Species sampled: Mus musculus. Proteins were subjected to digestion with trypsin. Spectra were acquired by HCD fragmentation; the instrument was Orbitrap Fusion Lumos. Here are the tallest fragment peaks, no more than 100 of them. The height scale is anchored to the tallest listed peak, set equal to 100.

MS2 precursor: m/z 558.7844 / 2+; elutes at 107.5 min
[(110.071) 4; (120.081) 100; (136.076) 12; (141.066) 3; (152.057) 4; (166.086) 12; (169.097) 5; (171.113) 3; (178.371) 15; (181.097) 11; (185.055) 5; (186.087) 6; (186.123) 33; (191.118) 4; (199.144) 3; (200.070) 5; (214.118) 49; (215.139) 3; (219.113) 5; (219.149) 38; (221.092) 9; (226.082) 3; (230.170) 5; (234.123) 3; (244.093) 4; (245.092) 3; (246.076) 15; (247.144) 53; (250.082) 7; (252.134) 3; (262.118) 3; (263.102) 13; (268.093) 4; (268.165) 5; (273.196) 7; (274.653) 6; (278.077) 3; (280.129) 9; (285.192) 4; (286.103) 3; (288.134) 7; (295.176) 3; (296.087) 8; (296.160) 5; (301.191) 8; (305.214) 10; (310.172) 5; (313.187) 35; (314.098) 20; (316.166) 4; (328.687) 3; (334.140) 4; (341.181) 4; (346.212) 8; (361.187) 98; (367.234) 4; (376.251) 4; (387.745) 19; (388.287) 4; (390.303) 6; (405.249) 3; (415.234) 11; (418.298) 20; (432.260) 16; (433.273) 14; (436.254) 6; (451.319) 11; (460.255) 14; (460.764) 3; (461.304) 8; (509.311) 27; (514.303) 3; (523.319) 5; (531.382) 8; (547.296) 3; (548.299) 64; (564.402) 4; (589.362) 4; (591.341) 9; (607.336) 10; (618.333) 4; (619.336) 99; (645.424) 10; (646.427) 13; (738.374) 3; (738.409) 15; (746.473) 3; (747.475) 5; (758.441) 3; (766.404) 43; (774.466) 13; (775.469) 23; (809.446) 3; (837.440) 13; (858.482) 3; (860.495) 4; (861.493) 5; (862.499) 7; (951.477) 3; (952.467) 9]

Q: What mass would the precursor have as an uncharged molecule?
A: 1115.554 Da, which is the difference m/z − 1.00728 multiplied by 2.

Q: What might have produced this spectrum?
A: [TMTpro]-QDAFANF
Confidence: confident, 98%

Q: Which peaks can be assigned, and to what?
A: 166.086 [y1 +F]; 280.129 [y2 +N]; 433.273 [b1 +[TMTpro]-Q]; 548.299 [b2 +D]; 619.336 [b3 +A]; 766.404 [b4 +F]; 837.440 [b5 +A]; 951.477 [b6 +N]; 262.118 [y2-18]; 263.102 [y2-17]; 334.140 [y3-17]; 591.341 [a3]; 738.409 [a4]; 809.446 [a5]; 120.081 [imm. F]; 305.214 [tag ion]